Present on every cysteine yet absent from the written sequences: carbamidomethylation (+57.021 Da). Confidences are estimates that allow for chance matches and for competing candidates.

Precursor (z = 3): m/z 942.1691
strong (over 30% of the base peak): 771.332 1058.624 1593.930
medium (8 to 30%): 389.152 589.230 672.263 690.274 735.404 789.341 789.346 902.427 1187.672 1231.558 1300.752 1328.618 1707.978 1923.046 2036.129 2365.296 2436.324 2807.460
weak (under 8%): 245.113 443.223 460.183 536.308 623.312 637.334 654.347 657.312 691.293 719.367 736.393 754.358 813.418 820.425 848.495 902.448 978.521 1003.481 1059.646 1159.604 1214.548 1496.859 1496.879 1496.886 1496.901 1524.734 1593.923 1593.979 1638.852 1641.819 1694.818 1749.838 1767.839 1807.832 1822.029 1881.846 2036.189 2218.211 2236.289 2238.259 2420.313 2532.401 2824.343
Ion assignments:
b_3: 389.152
internal ITNN: 443.223
b_4: 460.183
internal PPVIE: 536.308
b_5: 589.230
b_6-18: 672.263
b_6: 690.274
y_6: 735.404
b_7-18: 771.332
b_7: 789.346
y_7: 848.495
b_8: 902.427
b_9: 1003.481
y_9: 1058.624
y_10: 1187.672
b_11-17: 1214.548
b_11: 1231.558
y_11: 1300.752
b_12: 1328.618
y_13: 1496.879
b_14: 1524.734
y_14: 1593.923
y_15: 1707.978
b_16-17: 1749.838
y_16: 1822.029
y_17: 1923.046
y_18: 2036.129
y_20-18: 2218.211
y_20: 2236.289
y_21: 2365.296
y_22: 2436.324
y_23-17: 2532.401
Best candidate: DCLAETVITNNPPVIEPLINYTIPK
Conf.: 99%
Monoisotopic mass: 2823.4728 Da; Explained intensity: 59%; Bond coverage: 15 of 24; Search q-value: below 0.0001; Taxon: Chryseobacterium nematophagum; Order not fixed by the main ion series: D1-L3, P13-V14, P17-L18, N20-K25

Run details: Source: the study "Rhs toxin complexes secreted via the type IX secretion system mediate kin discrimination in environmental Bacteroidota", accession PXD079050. The sample comes from Chryseobacterium nematophagum. enzyme=trypsin. The instrument was timsTOF HT.